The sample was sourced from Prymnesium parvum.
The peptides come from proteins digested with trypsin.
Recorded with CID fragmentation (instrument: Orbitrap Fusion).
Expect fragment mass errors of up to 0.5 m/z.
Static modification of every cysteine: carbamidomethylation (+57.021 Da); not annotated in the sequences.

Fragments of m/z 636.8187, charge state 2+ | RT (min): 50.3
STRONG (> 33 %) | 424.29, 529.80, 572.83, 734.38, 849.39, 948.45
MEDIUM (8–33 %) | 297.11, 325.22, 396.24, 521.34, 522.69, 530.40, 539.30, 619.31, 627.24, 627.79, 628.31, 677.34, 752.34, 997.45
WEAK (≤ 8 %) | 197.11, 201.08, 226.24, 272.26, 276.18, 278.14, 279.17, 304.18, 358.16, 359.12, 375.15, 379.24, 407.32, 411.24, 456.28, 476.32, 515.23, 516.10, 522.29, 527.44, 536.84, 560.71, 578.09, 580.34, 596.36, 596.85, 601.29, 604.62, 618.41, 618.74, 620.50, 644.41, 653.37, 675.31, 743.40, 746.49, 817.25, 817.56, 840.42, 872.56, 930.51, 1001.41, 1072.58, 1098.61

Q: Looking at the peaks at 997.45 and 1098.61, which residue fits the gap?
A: The gap is 101.16, which matches threonine (T), residue mass 101.05.

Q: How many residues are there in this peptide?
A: 13 residues.

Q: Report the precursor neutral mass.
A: Subtract 1.00728 from the m/z and multiply the result by 2: 1271.623 Da.

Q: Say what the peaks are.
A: y2+ (276.18), y3+ (407.32), y4+ (521.34), y6+ (677.34), y7+ (734.38), y8+ (849.39), y9+ (948.45), y11++ (572.83), y12++ (601.29), b3+ (226.24), b4+ (325.22), b5+ (424.29), b6+ (539.30), b7+ (596.36), b8+ (653.37), b9+ (752.34), b11+ (997.45), b12+ (1098.61), y9-H2O+ (930.51), a4+ (297.11), a5+ (396.24), precursor-H2O++ (627.79), y4+ 13C (522.29)

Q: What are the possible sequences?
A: AGPVVDGGVNMTR (prob. 99%)

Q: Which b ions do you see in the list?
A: b3, b4, b5, b6, b7, b8, b9, b11 and b12.